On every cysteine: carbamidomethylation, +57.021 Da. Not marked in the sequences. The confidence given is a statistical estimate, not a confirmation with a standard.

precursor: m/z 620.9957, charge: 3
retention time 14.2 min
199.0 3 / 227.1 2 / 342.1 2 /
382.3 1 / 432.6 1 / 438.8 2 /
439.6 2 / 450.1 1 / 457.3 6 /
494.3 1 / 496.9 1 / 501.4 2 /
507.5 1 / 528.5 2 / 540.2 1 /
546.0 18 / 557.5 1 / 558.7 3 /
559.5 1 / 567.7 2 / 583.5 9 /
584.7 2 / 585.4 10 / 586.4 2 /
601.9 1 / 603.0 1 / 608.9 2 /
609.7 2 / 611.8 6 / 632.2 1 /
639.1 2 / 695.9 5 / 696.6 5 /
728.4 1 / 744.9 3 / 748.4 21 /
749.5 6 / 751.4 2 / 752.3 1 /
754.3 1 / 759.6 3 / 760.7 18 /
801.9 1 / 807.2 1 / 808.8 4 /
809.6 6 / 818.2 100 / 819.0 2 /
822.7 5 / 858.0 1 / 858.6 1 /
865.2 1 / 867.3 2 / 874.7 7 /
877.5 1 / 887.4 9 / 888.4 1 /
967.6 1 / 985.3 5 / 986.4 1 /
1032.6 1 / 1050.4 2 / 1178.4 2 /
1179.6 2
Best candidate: LIDEKEQEKYGAPAAAK
Est. probability: 99%
Modified residues: none
Chemical formula: C82H133N21O28
Calculated mass: 1859.9629 Da
Matched intensity: 68%
Bond coverage: 9 of 16
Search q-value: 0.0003
Precursor neutral mass: 1859.965 Da
Order not shown by the fragments: K5-E8, G11-A12, P13-A15, A16-K17
Interpreted peaks: a2 = 199.0 | y5 = 457.3 | y15 3+ = 546.0 | y16 3+ = 583.5 | y7 = 585.4 | y7 iso1 = 586.4 | b10 2+ = 639.1 | y13 2+ = 695.9 | y8 = 748.4 | y8 iso1 = 749.5 | y14 2+ = 760.7 | y15 2+ = 818.2 | b15 2+ = 822.7 | y16 2+ = 874.7 | b8 = 985.3 | b8 iso1 = 986.4

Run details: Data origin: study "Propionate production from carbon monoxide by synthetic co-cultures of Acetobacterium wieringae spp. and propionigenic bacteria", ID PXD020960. The study's record names Acetobacterium wieringae and Anaerotignum neopropionicum DSM 3847. Recorded for this sample: strain: Acetobacterium wieringae strain JM + Anaerotignum neopropionicum DSM 3847; material: cell pellet; treatment: carbon monoxide with 20 mM acetate; medium: basal medium with 1 mM formate, 0.1 g/L yeast extract, 20 mM acetate, CO/N2/CO2 (50:30:20) headspace; time: day 4; extract: SDS lysate, in-gel trypsin digest; fraction: gel slice 1. Enzymatic digestion was performed using trypsin. Peptides were fragmented with CID and the spectra were recorded on LTQ Orbitrap. MS2 resolution: low (0.5 m/z tolerance).